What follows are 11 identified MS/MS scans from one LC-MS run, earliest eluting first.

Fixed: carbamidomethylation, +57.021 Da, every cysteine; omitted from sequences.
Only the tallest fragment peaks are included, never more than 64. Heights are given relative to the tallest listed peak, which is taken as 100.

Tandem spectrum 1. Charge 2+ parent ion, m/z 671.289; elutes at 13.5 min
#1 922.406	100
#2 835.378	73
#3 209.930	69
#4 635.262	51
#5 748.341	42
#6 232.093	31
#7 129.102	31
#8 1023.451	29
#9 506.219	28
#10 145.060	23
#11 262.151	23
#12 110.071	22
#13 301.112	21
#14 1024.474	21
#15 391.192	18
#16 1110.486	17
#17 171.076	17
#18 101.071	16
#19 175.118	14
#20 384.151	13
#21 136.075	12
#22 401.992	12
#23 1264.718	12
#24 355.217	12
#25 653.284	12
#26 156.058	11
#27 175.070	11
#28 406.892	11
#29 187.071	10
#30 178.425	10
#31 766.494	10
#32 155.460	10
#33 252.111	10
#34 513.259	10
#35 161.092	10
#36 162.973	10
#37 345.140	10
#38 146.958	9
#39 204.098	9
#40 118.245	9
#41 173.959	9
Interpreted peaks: y1 = 175.118, y2 = 262.151, y3 = 391.192, y4 = 506.219, y5 = 635.262, y6 = 748.341, y7 = 835.378, y8 = 922.406, y9 = 1023.451, y10 = 1110.486, b2 = 145.060, b3 = 232.093, b4-H2O = 301.112, a3 = 204.098, SS internal = 175.070
Sequences that fit:
1) SGSSTSSIEDESR (prob. 99%)
Elemental formula: C50H84N16O27; Explained intensity: 56%; Precursor neutral mass: 1340.563 Da

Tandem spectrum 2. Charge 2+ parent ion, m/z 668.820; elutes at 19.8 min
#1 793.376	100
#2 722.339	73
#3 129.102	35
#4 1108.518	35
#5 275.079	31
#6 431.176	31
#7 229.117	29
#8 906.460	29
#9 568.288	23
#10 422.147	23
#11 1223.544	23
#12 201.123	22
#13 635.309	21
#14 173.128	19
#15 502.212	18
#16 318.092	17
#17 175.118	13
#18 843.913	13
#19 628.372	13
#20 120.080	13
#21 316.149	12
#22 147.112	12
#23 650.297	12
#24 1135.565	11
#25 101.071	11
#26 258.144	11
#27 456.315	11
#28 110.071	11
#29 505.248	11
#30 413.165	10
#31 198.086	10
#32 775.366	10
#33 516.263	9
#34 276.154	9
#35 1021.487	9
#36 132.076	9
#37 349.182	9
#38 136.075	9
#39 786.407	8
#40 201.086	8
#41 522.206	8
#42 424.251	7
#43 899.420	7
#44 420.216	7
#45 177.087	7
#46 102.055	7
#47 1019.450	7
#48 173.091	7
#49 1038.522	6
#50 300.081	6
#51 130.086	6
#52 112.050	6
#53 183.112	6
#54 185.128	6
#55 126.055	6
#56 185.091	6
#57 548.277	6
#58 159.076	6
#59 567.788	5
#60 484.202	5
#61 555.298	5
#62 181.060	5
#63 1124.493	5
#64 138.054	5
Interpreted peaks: y1 = 175.118, y3 = 349.182, y4 = 420.216, y5 = 548.277, y6 = 635.309, y7 = 722.339, y8 = 793.376, y9 = 906.460, y10 = 1021.487, y11 = 1108.518, y12 = 1223.544, b2 = 229.117, b3 = 316.149, b4 = 431.176, y8-H2O = 775.366, b4-H2O = 413.165, a2 = 201.123, AS internal = 159.076, LA internal = 185.128, DSD-H2O internal = 300.081, DSD internal = 318.092, immonium Q = 101.071
Sequences that fit:
1) IDSDLASSQASSR (prob. 99%)
Elemental formula: C52H89N17O24; Explained intensity: 52%; Precursor neutral mass: 1335.625 Da

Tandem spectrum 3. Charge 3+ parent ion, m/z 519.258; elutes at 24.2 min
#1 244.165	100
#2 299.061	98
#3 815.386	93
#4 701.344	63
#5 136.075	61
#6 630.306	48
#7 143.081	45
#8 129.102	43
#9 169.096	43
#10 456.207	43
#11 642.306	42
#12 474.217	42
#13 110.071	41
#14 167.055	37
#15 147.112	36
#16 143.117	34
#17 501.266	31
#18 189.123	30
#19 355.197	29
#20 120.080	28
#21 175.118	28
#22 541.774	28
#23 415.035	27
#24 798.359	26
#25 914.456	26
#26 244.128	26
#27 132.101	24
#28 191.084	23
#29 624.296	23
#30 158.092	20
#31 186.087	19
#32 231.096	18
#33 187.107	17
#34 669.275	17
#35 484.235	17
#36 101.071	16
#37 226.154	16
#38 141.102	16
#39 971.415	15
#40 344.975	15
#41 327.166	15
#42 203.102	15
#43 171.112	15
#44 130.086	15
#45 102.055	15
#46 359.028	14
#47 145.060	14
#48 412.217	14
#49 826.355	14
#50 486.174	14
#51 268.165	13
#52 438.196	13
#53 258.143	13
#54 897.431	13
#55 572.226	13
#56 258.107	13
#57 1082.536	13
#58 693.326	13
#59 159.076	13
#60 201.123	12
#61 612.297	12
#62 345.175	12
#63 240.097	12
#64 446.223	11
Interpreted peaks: y1 = 147.112, y2 = 244.165, y3++ = 187.107, y4 = 501.266, y5 = 630.306, y6 = 701.344, y7 = 815.386, y8 = 914.456, y10 = 1082.536, y10++ = 541.774, b2 = 145.060, b3 = 244.128, b4 = 345.175, b5 = 474.217, b7 = 642.306, y1-H2O = 129.102, y1-NH3 = 130.086, y2-H2O = 226.154, y3-H2O = 355.197, y4-NH3 = 484.235, y5-H2O = 612.297, y7-NH3 = 798.359, y8-NH3 = 897.431, b4-H2O = 327.166, b5-H2O = 456.207, b7-H2O = 624.296, a5 = 446.223, PA-CO internal = 141.102, AV-CO internal = 143.117, NA-CO internal = 158.092, PA internal = 169.096, AV internal = 171.112, NA internal = 186.087, VT internal = 201.123, TE-CO internal = 203.102, TE internal = 231.096, EQ-H2O internal = 240.097, EQ internal = 258.107, GVT internal = 258.143, PAV internal = 268.165, immonium Q = 101.071, immonium E = 102.055
Sequences that fit:
1) SGVTEPAVNAEQEPK (prob. 99%)
Elemental formula: C65H106N18O26; Explained intensity: 65%; Precursor neutral mass: 1554.752 Da

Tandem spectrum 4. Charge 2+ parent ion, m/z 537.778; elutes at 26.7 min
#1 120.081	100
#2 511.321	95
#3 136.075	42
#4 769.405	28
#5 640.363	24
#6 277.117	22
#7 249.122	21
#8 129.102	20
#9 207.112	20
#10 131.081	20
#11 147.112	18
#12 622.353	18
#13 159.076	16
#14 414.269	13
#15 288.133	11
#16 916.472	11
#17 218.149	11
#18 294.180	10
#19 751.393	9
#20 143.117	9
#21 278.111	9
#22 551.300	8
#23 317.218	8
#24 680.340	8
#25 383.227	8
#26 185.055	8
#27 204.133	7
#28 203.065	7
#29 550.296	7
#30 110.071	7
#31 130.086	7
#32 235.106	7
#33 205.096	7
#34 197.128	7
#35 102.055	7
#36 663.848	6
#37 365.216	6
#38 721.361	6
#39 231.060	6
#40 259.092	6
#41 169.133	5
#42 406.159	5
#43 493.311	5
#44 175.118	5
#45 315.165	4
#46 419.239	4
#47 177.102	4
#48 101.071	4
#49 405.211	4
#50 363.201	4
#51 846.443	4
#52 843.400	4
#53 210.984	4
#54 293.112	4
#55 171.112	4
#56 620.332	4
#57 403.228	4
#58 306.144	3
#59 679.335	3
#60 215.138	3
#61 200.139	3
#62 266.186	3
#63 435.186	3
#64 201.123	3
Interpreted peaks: y1 = 147.112, y2 = 218.149, y3 = 317.218, y4 = 414.269, y5 = 511.321, y6 = 640.363, y7 = 769.405, y8 = 916.472, b2 = 159.076, b3 = 306.144, b4 = 435.186, y1-H2O = 129.102, y1-NH3 = 130.086, y2-H2O = 200.139, y2-NH3 = 201.123, y6-H2O = 622.353, y7-H2O = 751.393, b3-H2O = 288.133, a2 = 131.081, VA-CO internal = 143.117, PV-CO internal = 169.133, VA internal = 171.112, PV internal = 197.128, SF-CO internal = 207.112, SF internal = 235.106, FE-CO internal = 249.122, EE internal = 259.092, FE internal = 277.117, PPV internal = 294.180, PPVA internal = 365.216, FEE internal = 406.159, immonium E = 102.055, immonium F = 120.081
Sequences that fit:
1) ASFEEPPVAK (prob. 99%)
Elemental formula: C49H75N11O16; Explained intensity: 73%; Precursor neutral mass: 1073.541 Da

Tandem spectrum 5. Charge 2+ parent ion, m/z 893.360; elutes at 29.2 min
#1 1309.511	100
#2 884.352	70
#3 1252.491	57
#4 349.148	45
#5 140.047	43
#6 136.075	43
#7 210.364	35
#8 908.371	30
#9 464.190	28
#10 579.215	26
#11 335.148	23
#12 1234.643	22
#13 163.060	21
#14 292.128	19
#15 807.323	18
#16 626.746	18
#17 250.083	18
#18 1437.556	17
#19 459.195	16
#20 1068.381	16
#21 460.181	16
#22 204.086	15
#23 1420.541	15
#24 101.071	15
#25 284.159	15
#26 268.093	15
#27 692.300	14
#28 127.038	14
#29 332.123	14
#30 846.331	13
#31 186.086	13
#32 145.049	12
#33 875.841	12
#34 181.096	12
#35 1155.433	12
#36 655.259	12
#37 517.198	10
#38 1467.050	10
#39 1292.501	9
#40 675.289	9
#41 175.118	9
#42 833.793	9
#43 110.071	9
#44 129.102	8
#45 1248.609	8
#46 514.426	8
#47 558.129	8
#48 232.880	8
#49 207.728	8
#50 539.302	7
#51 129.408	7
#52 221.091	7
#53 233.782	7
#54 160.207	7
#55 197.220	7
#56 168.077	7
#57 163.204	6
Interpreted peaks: y1 = 175.118, y2 = 335.148, y3 = 464.190, y4 = 579.215, y5 = 692.300, y6 = 807.323, y7 = 908.371, y9 = 1155.433, y10 = 1252.491, y10++ = 626.746, y11 = 1309.511, y11++ = 655.259, y12 = 1437.556, b2 = 186.086, b3 = 349.148, y12-NH3 = 1420.541, b2-H2O = 168.077, b3-NH3 = 332.123, b4-H2O = 459.195, b4-NH3 = 460.181, b5-NH3 = 517.198, a1 = 101.071, precursor-H2O++ = 884.352, GY internal = 221.091, YQ internal = 292.128, immonium Y = 136.075
Sequences that fit:
1) QGYQGPSCTDIDECR (prob. 99%)
Elemental formula: C70H108N22O29S2; Explained intensity: 62%; Precursor neutral mass: 1784.705 Da

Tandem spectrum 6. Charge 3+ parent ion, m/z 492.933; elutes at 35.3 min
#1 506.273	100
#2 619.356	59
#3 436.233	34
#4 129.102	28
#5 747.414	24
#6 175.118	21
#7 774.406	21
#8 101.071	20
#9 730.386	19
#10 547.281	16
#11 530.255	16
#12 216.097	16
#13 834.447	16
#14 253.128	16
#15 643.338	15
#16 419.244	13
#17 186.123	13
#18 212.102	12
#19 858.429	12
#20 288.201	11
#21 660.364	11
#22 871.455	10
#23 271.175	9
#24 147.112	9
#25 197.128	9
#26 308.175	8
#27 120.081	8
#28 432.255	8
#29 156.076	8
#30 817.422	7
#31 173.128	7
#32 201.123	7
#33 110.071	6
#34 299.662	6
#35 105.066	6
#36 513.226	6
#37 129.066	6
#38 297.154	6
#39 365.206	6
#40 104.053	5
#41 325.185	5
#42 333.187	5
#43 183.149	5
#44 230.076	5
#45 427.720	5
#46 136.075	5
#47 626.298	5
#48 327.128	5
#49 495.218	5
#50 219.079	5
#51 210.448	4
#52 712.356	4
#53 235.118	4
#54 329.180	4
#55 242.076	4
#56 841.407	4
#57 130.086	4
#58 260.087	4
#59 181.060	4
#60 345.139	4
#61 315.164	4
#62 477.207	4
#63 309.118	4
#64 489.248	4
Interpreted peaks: y1 = 175.118, y2 = 288.201, y3 = 419.244, y4 = 506.273, y5 = 619.356, y6 = 747.414, y7 = 834.447, b2 = 186.123, b3 = 315.164, b5 = 530.255, b6 = 643.338, b8 = 858.429, y2-NH3 = 271.175, y4-NH3 = 489.248, y6-H2O++ = 365.206, y7-NH3 = 817.422, b3-H2O = 297.154, b5-NH3 = 513.226, b7-H2O = 712.356, b8-NH3 = 841.407, LS-CO internal = 173.128, LS internal = 201.123, SQ internal = 216.097, SM internal = 219.079, ESQ-H2O internal = 327.128, SQL internal = 329.180, ESQ internal = 345.139, immonium Q = 101.071, immonium M = 104.053
Sequences that fit:
1) GKESQLSQISMLR (prob. 99%)
Elemental formula: C61H109N19O21S; Explained intensity: 57%; Precursor neutral mass: 1475.777 Da

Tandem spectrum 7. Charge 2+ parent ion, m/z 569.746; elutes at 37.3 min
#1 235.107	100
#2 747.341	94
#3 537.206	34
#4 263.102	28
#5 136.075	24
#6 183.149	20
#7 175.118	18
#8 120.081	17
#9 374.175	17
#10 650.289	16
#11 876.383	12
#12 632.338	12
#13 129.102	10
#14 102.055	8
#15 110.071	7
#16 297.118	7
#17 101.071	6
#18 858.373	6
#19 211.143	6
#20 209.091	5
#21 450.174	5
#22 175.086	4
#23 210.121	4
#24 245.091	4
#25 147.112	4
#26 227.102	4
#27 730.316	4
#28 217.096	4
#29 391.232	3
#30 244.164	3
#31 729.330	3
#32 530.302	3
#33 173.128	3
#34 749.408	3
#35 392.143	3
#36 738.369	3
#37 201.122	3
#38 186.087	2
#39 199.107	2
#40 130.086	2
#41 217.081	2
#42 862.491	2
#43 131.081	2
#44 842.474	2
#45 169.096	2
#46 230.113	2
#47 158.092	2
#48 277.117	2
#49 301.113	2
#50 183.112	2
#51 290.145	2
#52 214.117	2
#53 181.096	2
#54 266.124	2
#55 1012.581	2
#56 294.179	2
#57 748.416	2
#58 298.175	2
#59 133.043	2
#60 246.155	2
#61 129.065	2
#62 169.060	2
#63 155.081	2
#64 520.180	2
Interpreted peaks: y1 = 175.118, y2 = 290.145, y3 = 450.174, y4 = 537.206, y5 = 650.289, y6 = 747.341, y6++ = 374.175, y7 = 876.383, b2 = 263.102, b3 = 392.143, y1-NH3 = 158.092, y4-NH3 = 520.180, y6-H2O = 729.330, y6-NH3 = 730.316, y7-H2O = 858.373, b2-H2O = 245.091, a2 = 235.107, LS-CO internal = 173.128, LS-H2O internal = 183.112, PL-CO internal = 183.149, EP-CO internal = 199.107, LS internal = 201.122, EP-H2O internal = 209.091, PL internal = 211.143, EP internal = 227.102, FE internal = 277.117, PLS internal = 298.175, immonium E = 102.055, immonium F = 120.081, immonium C(cam) = 133.043
Sequences that fit:
1) DFEPLSCDR (prob. 99%)
Elemental formula: C47H71N13O18S; Explained intensity: 76%; Precursor neutral mass: 1137.477 Da

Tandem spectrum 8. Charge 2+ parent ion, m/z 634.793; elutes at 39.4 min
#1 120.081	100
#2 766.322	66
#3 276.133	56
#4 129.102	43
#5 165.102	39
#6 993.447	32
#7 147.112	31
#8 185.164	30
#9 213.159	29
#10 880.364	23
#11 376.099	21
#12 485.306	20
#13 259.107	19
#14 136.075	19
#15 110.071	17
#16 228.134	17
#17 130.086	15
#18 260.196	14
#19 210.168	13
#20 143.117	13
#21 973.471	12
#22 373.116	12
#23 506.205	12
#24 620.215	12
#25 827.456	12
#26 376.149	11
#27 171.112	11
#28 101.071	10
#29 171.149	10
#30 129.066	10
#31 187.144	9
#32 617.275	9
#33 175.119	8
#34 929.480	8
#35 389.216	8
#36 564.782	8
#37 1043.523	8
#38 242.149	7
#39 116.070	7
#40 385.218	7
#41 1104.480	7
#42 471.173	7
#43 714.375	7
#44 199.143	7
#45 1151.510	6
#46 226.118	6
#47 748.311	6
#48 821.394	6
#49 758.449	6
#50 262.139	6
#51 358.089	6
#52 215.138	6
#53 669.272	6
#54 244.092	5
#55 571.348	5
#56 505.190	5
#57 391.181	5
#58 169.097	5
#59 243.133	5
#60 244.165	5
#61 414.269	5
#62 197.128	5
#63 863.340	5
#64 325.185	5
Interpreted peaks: y1 = 147.112, y2 = 262.139, y3 = 391.181, y4 = 506.205, y5 = 669.272, y6 = 766.322, y7 = 880.364, y8 = 993.447, b2 = 276.133, b3 = 389.216, y1-H2O = 129.102, y1-NH3 = 130.086, y6-H2O = 748.311, y7-NH3 = 863.340, b2-NH3 = 259.107, LN internal = 228.134, QL internal = 242.149, LNP internal = 325.185, PYD internal = 376.149, PYDE internal = 505.190, PYDED internal = 620.215, immonium Q = 101.071, immonium F = 120.081, immonium Y = 136.075
Sequences that fit:
1) FQLNPYDEDK (prob. 99%)
Elemental formula: C57H81N13O20; Explained intensity: 55%; Precursor neutral mass: 1267.571 Da

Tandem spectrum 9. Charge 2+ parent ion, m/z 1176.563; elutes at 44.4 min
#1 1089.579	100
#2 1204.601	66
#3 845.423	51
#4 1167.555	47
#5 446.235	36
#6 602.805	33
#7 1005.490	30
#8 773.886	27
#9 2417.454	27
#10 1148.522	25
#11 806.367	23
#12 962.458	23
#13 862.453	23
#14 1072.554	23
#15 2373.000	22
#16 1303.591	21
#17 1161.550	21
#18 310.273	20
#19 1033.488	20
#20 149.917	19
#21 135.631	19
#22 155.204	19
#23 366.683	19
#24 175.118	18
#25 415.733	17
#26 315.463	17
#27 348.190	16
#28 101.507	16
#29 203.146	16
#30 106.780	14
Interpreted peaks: y1 = 175.118, y4 = 446.235, y7 = 862.453, y9 = 1089.579, y10 = 1204.601, y10++ = 602.805, y13++ = 773.886, b8 = 806.367, b10 = 1033.488, b11 = 1148.522, y7-NH3 = 845.423, y9-NH3 = 1072.554, precursor-H2O++ = 1167.555
Sequences that fit:
1) SGFQLSGEQVDDQVPYRPSSR (prob. 90%)
Elemental formula: C100H154N30O36; Explained intensity: 59%; Precursor neutral mass: 2351.111 Da

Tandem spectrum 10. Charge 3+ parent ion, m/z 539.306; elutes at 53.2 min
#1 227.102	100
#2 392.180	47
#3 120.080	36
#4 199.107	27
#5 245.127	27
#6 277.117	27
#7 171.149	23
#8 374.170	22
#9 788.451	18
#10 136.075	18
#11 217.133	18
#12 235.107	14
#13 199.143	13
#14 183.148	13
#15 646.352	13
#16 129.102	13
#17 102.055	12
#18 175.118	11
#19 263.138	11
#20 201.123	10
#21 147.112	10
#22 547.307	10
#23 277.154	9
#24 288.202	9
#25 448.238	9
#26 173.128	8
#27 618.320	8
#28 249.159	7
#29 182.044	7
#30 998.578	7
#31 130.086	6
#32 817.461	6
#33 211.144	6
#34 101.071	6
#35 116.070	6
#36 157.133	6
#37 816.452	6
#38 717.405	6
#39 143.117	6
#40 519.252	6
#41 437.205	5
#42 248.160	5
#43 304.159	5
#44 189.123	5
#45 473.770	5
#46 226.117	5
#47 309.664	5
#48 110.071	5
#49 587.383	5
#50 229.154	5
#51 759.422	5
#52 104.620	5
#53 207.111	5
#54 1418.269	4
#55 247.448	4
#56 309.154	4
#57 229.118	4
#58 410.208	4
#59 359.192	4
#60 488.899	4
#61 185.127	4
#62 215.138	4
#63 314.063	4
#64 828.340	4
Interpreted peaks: y1 = 147.112, y2 = 248.160, y4 = 448.238, y5 = 547.307, y7 = 717.405, y8 = 788.451, y10 = 998.578, b2 = 199.143, b6 = 618.320, y1-H2O = 129.102, y1-NH3 = 130.086, y2-NH3++ = 116.070, y3-H2O = 359.192, a2 = 171.149, immonium Q = 101.071, immonium E = 102.055, immonium Y = 136.075
Sequences that fit:
1) VVYAGQPIAAVVAETK (prob. 99%)
Elemental formula: C74H122N18O22; Explained intensity: 24%; Precursor neutral mass: 1614.896 Da

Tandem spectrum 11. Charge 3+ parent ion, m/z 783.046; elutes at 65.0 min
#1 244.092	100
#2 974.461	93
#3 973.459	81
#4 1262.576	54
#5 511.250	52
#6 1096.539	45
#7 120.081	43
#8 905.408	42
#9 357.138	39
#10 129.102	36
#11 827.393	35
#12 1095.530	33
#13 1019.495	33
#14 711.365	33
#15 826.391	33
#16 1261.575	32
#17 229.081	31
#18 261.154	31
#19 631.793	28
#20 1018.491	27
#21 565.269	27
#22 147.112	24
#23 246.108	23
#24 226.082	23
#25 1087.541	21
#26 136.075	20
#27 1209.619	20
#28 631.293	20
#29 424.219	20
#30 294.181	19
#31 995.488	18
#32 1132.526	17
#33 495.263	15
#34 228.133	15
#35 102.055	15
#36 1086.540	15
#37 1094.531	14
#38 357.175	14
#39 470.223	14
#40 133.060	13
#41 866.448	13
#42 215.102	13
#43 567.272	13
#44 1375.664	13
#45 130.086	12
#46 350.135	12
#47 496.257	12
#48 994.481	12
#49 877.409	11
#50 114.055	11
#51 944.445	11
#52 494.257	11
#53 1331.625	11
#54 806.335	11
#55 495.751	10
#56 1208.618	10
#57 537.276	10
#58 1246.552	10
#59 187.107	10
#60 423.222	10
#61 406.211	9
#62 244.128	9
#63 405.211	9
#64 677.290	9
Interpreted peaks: y1 = 147.112, y2 = 261.154, y3 = 424.219, y4 = 511.250, y6 = 711.365, y7 = 826.391, y8 = 973.459, y9 = 1086.540, b2 = 215.102, b5 = 565.269, b8 = 905.408, b9 = 1018.491, b10 = 1132.526, b11 = 1261.575, b11++ = 631.293, y1-H2O = 129.102, y1-NH3 = 130.086, y2-NH3 = 244.128, a2 = 187.107, a5 = 537.276, a8 = 877.409, FDS internal = 350.135, NEI internal = 357.175, immonium E = 102.055, immonium F = 120.081, immonium Y = 136.075, b11++ iso1 = 631.793, y8 iso1 = 974.461, b9 iso1 = 1019.495
Sequences that fit:
1) VDVNHPNEINEIFDSISYNK (prob. 99%)
Elemental formula: C103H155N27O36; Explained intensity: 53%; Precursor neutral mass: 2346.116 Da

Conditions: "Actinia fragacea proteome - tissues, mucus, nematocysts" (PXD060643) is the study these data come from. Sample from Actinia fragacea. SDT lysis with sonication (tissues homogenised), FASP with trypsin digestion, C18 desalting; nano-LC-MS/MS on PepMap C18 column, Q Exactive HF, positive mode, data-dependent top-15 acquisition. Recorded for this sample: extract: SDT buffer protein extract, trypsin digest. The proteins had been digested by trypsin. Which instrument? Q Exactive HF.